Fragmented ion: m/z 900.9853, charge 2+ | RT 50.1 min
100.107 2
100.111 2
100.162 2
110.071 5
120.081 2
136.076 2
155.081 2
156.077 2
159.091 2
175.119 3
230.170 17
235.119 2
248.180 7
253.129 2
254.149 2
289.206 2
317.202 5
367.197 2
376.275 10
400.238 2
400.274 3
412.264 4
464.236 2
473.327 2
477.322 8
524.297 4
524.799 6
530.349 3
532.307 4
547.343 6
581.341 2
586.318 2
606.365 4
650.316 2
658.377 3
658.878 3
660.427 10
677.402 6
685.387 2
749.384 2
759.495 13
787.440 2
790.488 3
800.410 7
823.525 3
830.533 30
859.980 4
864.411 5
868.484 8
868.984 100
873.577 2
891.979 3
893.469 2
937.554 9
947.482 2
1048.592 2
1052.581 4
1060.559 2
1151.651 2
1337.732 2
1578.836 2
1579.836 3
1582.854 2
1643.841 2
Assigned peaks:
imm. F 120.081
imm. W 159.091
tag ion 230.170
a1 289.206
b1 317.202
y1 376.275
b2-CH4SO 400.238
b2 464.236
y2 477.322
b3-CH4SO 586.318
y3 606.365
b3 650.316
y4 677.402
b4-CH4SO 685.387
b4 749.384
y5 790.488
b5-CH4SO 800.410
b5 864.411
parent-CH4SO^2 868.984
parent-H2O^2 891.979
y6 937.554
b6-CH4SO 947.482
y7 1052.581
b7-CH4SO 1060.559
y8 1151.651
y9 1337.732
Best match: [+229.1629]-SM[+15.9949]WVDFIAETK[+229.1629]
Assignment confidence: 0.99
Modified residues: a TMT 6/10/11-plex tag on the N-terminus, oxidation on M2 and a TMT 6/10/11-plex tag on K11
Molecular formula: C77[13C]8H131N15[15N]2O23S
Theoretical neutral mass: 1799.9534 Da
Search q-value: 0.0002
Organism: Oceanidesulfovibrio marinus

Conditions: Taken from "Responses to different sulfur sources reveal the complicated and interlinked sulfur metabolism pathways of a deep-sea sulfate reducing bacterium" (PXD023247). The sample under study is from Oceanidesulfovibrio marinus. Sample conditions: run type: fraction series; strain: CS1; material: cells. Proteolytic enzyme: trypsin. Acquisition: HCD on Q Exactive Plus.